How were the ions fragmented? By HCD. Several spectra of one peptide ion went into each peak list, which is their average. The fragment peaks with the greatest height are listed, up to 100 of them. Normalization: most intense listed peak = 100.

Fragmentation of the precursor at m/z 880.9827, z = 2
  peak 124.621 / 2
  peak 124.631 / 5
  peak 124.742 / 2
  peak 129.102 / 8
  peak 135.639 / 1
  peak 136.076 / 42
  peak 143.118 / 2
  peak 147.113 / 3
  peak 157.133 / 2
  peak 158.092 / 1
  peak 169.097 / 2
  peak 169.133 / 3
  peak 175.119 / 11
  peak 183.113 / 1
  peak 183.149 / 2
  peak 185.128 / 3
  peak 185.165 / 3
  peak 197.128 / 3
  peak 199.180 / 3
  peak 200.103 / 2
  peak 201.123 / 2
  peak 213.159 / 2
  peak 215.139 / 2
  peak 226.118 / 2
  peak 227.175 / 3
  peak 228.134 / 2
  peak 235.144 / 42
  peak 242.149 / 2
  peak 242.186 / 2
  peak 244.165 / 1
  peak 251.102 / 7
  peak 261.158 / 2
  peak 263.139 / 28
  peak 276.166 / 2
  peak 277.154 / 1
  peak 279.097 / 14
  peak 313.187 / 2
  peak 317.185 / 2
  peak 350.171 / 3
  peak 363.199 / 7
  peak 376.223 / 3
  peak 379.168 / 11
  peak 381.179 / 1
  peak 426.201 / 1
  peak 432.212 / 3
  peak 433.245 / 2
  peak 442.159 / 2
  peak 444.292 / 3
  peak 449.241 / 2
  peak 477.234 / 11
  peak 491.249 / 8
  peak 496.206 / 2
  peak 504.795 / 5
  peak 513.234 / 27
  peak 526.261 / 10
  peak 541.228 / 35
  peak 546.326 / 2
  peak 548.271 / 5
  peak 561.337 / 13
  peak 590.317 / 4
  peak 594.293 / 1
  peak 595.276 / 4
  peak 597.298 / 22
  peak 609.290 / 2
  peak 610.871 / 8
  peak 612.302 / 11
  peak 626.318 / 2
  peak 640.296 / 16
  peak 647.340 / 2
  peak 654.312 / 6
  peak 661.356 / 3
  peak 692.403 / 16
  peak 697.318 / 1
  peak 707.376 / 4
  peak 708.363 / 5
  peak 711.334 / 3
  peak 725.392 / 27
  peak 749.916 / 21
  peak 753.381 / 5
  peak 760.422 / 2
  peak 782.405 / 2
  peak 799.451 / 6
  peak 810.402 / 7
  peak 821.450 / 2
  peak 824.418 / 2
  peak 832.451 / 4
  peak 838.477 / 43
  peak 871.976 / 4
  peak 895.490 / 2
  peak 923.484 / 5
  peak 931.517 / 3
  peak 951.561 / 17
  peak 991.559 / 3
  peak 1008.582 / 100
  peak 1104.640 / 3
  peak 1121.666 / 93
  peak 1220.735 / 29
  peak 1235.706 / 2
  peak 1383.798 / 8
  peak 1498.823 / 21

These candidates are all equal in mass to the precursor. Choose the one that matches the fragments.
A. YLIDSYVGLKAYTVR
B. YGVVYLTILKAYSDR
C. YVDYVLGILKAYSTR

C fits best.

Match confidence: almost certain
Peak labels: 136.076 [immonium Y]; 158.092 [y1-NH3]; 175.119 [y1]; 185.165 [int VL-CO]; 199.180 [int IL-CO]; 213.159 [int VL]; 227.175 [int IL]; 235.144 [a2]; 242.186 [int LK]; 251.102 [int YS]; 263.139 [b2]; 276.166 [y2]; 279.097 [int DY]; 350.171 [a3]; 363.199 [y3]; 376.223 [int YVL]; 433.245 [int YVLG]; 477.234 [int VDYV]; 491.249 [int DYVL]; 504.795 [y9 2+]; 513.234 [a4]; 526.261 [y4]; 541.228 [b4]; 561.337 [y10 2+]; 597.298 [y5]; 610.871 [y11 2+]; 612.302 [a5]; 640.296 [b5]; 692.403 [y12 2+]; 707.376 [y6-H2O]; 708.363 [y6-NH3]; 725.392 [y6]; 749.916 [y13 2+]; 753.381 [b6]; 782.405 [a7]; 799.451 [y14 2+]; 810.402 [b7]; 821.450 [y7-NH3]; 838.477 [y7]; 871.976 [precursor-H2O 2+]; 895.490 [a8]; 923.484 [b8]; 951.561 [y8]; 991.559 [y9-NH3]; 1008.582 [y9]; 1104.640 [y10-NH3]; 1121.666 [y10]; 1220.735 [y11]; 1235.706 [b11]; 1383.798 [y12]; 1498.823 [y13]